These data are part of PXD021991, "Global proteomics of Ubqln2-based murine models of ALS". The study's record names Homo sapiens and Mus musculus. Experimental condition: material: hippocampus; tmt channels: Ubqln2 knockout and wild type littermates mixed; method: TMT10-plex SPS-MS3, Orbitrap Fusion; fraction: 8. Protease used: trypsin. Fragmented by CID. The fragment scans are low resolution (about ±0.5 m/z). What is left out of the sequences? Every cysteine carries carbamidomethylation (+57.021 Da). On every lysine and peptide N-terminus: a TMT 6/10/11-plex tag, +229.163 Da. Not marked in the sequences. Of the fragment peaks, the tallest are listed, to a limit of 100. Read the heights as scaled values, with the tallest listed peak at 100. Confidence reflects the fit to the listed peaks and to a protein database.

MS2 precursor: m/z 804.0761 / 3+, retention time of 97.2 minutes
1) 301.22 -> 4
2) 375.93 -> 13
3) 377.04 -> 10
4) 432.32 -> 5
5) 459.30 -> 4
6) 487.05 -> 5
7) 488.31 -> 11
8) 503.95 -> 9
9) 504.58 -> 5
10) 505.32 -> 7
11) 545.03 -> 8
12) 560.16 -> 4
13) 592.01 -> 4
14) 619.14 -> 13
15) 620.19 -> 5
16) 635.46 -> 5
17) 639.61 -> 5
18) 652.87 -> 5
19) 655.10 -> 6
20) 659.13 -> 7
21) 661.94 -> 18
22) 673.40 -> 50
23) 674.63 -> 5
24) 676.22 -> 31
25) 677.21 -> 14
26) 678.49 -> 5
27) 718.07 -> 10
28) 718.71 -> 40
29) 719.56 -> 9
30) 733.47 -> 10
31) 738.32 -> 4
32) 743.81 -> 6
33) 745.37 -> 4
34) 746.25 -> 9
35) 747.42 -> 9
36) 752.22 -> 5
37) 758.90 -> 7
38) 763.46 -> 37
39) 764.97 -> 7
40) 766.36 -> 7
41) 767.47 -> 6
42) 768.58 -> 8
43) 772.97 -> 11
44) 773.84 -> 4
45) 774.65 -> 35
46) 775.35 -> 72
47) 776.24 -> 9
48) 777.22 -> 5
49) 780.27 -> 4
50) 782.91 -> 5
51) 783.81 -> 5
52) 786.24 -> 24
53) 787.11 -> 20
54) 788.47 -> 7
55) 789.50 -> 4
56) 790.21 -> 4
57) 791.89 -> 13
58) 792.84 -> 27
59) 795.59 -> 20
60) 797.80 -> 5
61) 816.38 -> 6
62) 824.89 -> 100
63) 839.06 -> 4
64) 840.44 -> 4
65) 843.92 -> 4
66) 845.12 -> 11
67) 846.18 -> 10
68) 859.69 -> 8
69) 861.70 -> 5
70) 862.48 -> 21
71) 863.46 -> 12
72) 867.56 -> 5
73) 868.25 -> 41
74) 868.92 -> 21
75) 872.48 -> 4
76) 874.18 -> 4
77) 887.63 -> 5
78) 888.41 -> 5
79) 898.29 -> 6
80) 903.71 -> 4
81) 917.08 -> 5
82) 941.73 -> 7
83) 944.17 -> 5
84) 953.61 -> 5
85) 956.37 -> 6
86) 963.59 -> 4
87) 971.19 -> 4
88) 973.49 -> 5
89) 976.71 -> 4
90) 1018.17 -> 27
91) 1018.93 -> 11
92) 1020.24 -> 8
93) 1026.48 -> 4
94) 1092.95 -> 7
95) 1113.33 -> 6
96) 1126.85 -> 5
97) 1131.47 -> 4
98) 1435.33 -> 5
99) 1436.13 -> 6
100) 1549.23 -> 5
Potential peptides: {"DGTDDPSYNGALIVSGNEK": 0.99}
PTMs: only the fixed ones
Elemental formula: C97[13C]8H166N24[15N]2O38
Theoretical neutral mass: 2409.2065 Da
Error: -0.0 ppm
Matched intensity: 43%
Bond coverage: 9 of 18
Residues whose order the peaks leave open: D1-S7, Y8-A11
Interpreted peaks:
824.89 → b14^2+
775.35 → b13^2+
868.25 → b15^2+
718.71 → b12^2+
763.46 → y5
676.22 → y4
1018.17 → b18^2+
862.48 → y6
661.94 → b11^2+
677.21 → y4 isotope
375.93 → y1
619.14 → y3
863.46 → y6 isotope
488.31 → y7^2+
747.42 → y12^2+
746.25 → y5-17
505.32 → y2
620.19 → y3 isotope